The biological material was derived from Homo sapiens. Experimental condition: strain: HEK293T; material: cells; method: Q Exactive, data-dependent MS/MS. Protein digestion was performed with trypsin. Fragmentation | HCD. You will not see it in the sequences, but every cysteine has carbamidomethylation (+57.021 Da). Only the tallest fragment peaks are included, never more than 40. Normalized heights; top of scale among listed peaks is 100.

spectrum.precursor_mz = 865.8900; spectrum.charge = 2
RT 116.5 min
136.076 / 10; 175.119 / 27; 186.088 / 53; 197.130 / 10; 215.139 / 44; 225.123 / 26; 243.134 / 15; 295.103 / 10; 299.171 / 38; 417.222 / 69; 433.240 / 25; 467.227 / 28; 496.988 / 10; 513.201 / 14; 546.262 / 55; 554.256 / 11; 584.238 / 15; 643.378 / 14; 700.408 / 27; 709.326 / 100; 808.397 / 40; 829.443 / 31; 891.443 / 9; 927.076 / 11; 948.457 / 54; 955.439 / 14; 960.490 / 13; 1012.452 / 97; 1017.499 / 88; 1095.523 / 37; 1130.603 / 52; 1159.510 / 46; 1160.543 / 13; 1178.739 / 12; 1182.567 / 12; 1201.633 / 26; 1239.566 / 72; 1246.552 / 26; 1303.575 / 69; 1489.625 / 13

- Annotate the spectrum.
    175.119 y1 +R
  417.222 y4 +GNA
  546.262 y5 +E
  709.326 y6 +Y
  808.397 y7 +V
  955.439 y8 +M[Oxidation]
  1012.452 y9 +G
  1159.510 y10 +F
  1246.552 y11 +S
  1303.575 y12 +G
  243.134 b2 +EL
  948.457 y9-CH4SO
  1095.523 y10-CH4SO
  225.123 b2-H2O
  467.227 b5-H2O
  554.256 b6-H2O
  215.139 a2
  186.088 internal-GQ
  299.171 internal-LGQ
  136.076 immonium Y

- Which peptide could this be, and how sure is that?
  ELGQGSFGM[Oxidation]VYEGNAR (prob. 0.90)

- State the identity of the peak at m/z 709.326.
  Peak m/z 709.326 -> y6: the last 6 residues (YEGNAR), charge 1+.

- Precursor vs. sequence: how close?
  The calculated m/z equals 865.8938; accordingly, the error equals -4.4 ppm.